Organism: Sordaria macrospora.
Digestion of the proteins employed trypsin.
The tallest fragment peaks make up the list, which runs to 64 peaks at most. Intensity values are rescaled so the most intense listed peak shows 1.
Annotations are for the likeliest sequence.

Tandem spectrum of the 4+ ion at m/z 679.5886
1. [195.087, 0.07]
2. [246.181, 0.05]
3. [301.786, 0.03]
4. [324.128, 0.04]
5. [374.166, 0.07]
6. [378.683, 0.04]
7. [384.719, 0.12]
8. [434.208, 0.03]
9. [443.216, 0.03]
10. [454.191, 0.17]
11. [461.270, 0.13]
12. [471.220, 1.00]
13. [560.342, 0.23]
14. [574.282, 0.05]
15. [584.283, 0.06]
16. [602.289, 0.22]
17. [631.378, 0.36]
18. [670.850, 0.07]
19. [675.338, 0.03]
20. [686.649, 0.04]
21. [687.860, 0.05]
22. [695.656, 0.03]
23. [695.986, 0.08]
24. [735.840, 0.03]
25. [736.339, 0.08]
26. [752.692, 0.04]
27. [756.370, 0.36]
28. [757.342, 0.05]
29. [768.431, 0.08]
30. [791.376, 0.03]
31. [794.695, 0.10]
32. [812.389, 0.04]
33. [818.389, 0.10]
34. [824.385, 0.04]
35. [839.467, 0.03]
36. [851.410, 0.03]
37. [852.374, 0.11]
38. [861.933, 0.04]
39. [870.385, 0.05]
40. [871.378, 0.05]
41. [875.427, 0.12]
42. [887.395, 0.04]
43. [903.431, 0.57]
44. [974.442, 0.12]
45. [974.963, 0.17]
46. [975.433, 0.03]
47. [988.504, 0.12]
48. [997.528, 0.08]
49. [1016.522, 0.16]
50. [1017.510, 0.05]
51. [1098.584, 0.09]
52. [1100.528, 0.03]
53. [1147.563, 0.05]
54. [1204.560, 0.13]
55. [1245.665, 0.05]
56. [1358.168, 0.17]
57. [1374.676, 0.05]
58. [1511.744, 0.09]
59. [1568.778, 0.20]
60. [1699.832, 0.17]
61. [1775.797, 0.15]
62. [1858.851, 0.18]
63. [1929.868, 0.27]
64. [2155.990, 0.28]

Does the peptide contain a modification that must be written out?
No reportable modification.

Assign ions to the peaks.
- 195.09: int. GH
- 246.18: y_2
- 324.13: int. GHE
- 378.68: b_8^2+
- 384.72: y_8^2+
- 443.22: b_9-H2O^2+
- 461.27: y_5
- 560.34: y_6
- 574.28: b_11^2+
- 584.28: b_6-H2O
- 602.29: b_6
- 631.38: y_7
- 675.34: precursor-NH3^4+
- 687.86: y_14^2+
- 695.66: b_20^3+
- 735.84: b_14^2+
- 756.37: b_8
- 768.43: y_8
- 839.47: y_9
- 903.43: b_9
- 974.44: b_19^2+
- 997.53: y_11
- 1016.52: b_10
- 1098.58: y_12
- 1147.56: b_11
- 1204.56: b_12
- 1245.67: y_13
- 1358.17: precursor^2+
- 1374.68: y_14
- 1511.74: y_15
- 1568.78: y_16
- 1699.83: y_17
- 1775.80: b_17
- 1858.85: b_18-H2O
- 1929.87: b_19-H2O
- 2155.99: b_21

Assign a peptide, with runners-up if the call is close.
  GREASTPGFIMGHEFTGTAHAVGSAVK [99%]

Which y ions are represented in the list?
y2, y5, y6, y7, y8, y9, y11, y12, y13, y14, y15, y16 and y17.

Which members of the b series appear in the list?
b6, b8, b9, b10, b11, b12, b14, b17, b19, b20 and b21.